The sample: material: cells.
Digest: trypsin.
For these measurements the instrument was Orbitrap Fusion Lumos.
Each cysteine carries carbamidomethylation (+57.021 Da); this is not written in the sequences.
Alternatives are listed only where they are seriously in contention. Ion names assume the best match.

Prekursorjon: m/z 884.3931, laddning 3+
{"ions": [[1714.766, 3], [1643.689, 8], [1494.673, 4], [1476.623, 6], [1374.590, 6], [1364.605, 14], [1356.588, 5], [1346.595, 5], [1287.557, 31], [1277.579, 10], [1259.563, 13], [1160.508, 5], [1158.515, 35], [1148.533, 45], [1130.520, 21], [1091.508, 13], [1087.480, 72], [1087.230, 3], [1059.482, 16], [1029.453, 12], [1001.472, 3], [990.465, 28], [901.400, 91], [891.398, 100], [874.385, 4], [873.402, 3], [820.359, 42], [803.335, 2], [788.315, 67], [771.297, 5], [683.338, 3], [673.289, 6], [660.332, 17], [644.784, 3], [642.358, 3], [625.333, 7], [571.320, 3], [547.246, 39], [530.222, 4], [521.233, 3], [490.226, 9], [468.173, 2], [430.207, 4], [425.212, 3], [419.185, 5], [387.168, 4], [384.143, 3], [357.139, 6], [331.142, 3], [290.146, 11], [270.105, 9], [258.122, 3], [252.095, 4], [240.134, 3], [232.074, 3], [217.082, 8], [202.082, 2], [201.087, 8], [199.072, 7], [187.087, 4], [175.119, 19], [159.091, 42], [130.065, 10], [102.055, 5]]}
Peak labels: y1 at 175.119; y2 at 290.146; y3 at 419.185; y4 at 490.226; y5 at 547.246; y6 at 660.332; y7 at 820.359; y8 at 891.398; y9 at 990.465; y10 at 1091.508; y11 at 1148.533; y12 at 1277.579; y13 at 1364.605; b4 at 430.207; b6 at 673.289; b7 at 788.315; b8 at 901.400; b9 at 1087.480; b10 at 1158.515; b11 at 1287.557; b12 at 1374.590; y5-NH3 at 530.222; y7-NH3 at 803.335; y11-H2O at 1130.520; y12-H2O at 1259.563; y13-H2O at 1346.595; y14-NH3 at 1476.623; b12-H2O at 1356.588; b15-H2O at 1643.689; a8 at 873.402; a9 at 1059.482; int. SE-H2O at 199.072; int. AE at 201.087; int. SE at 217.082; int. AC at 232.074; int. WA at 258.122; int. VAC at 331.142; int. WAE at 387.168; imm E at 102.055; imm W at 159.091
Peptide candidates:
  RGSENEDLWAESEGTVACLGAEDR (0.99)
Mods: only the fixed ones
Chemical formula: C107H167N33O44S
Calculated mass: 2650.1565 Da
Mass error: +0.4 ppm
Intensity explained: 89%
Bonds covered: 19 of 23